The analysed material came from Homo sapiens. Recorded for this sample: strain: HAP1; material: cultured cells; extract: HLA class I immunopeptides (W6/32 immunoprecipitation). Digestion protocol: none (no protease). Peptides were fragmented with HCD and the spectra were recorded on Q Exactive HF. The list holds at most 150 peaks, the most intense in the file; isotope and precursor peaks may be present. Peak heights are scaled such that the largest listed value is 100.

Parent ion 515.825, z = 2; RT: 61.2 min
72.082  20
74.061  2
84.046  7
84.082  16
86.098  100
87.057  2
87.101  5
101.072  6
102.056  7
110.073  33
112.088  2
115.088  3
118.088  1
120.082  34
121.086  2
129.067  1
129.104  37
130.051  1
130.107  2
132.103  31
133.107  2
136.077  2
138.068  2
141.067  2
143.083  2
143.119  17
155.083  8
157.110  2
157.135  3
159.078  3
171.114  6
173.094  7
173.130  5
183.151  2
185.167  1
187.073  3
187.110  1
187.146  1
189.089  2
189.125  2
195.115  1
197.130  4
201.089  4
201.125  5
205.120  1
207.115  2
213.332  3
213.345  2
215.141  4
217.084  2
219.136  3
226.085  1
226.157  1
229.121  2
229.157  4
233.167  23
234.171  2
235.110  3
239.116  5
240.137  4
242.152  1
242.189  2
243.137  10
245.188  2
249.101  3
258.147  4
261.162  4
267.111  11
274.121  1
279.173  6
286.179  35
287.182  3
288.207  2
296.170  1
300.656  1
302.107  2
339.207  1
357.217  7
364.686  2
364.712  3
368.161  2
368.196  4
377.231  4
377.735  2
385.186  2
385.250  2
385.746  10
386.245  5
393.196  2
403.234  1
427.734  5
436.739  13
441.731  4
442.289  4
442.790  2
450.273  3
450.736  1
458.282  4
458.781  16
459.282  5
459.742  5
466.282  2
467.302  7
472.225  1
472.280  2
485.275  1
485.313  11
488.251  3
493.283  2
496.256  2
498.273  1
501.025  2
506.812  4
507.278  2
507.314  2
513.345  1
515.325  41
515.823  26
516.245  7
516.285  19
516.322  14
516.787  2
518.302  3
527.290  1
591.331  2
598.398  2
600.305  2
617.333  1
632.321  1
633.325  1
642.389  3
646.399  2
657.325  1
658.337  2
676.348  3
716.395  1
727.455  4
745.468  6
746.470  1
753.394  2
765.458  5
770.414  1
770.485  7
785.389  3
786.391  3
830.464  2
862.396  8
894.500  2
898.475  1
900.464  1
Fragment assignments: 132.103 y_1 +I, 189.125 y_2 +G, 286.179 y_3 +P, 385.250 y_4 +V, 513.345 y_5 +K, 642.389 y_6 +E, 770.485 y_7 +K, 385.746 y_7 2+, 442.289 y_8 2+ +L, 261.162 b_2 +FL, 518.302 b_4 +KE, 646.399 b_5 +K, 745.468 b_6 +V, 450.273 b_8 2+ +PG, 171.114 y_2-H2O, 377.231 y_7-NH3 2+, 727.455 b_6-H2O, 233.167 a_2, 515.823 precursor 2+, 155.083 internal PG, 197.130 internal VP, 240.137 internal KE-H2O, 242.189 internal LK, 258.147 internal KE, 339.207 internal EKV-H2O, 357.217 internal EKV, 386.245 internal KEK, 485.313 internal KEKV, 72.082 imm V, 84.046 imm E-H2O, 84.082 imm K-NH3, 86.098 imm L/I, 102.056 imm E, 120.082 imm F, 87.101 imm L/I 13C, 121.086 imm F 13C, 133.107 y_1 13C, 234.171 a_2 13C, 287.182 y_3 13C, 377.735 y_7-NH3 2+ 13C, 442.790 y_8 2+ 13C, 516.322 precursor 2+ 13C, 746.470 b_6 13C
Peptide: FLKEKVPGI (confidence 99%)
PTMs: none
Formula: C50H83N11O12
Share of listed intensity explained: 49%
Bonds covered: 8 of 8
Stretches of unproven order: none